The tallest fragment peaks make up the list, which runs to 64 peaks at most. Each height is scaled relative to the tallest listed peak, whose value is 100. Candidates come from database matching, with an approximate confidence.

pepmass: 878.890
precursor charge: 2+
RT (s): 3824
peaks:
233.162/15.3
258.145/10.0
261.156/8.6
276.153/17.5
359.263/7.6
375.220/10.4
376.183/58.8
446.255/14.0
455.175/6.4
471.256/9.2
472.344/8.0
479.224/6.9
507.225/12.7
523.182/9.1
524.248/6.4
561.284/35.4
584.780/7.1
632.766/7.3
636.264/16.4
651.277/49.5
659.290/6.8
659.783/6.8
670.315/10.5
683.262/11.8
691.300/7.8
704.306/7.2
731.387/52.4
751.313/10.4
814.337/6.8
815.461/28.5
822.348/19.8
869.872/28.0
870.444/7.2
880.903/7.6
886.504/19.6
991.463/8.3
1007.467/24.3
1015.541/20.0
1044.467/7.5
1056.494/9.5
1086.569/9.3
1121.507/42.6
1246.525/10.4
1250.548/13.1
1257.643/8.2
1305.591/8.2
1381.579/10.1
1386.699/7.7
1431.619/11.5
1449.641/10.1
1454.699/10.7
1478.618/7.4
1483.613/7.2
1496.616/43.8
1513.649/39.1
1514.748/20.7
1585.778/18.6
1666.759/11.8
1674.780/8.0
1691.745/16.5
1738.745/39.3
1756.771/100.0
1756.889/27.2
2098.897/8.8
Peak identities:
m/z 276.153: y2 +EK
m/z 375.220: y3 +V
m/z 446.255: y4 +A
m/z 561.284: y5 +D
m/z 731.387: y7 +GI
m/z 1007.467: y9 +EM(+15.99)
m/z 1121.507: y10 +N
m/z 1250.548: y11 +E
m/z 1381.579: y12 +M
m/z 691.300: y12++
m/z 1496.616: y13 +D
m/z 822.348: y14++ +F
m/z 261.156: b2 +LF
m/z 376.183: b3 +D
m/z 507.225: b4 +M
m/z 636.264: b5 +E
m/z 258.145: y2-H2O
m/z 1478.618: y13-H2O
m/z 233.162: a2
m/z 869.872: parent-H2O++
m/z 1756.771: parent
m/z 523.182: int(FDME)
Top hit: LFDMENEM(+15.99)GIDAVEK
Certainty: 99%
PTMs: oxidation on M8
Formula: C74H117N17O28S2
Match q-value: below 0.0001
Protein match: Complement C4B (Chido/Rodgers blood group) (c4b, A0A8D0CMF4)
Residues: 900-914
Neutral mass: 1755.765 Da
Residues the ladder does not order: E7-M8, G9-I10, E14-K15

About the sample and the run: The sample was digested using trypsin. The mass spectrometer was timsTOF Pro.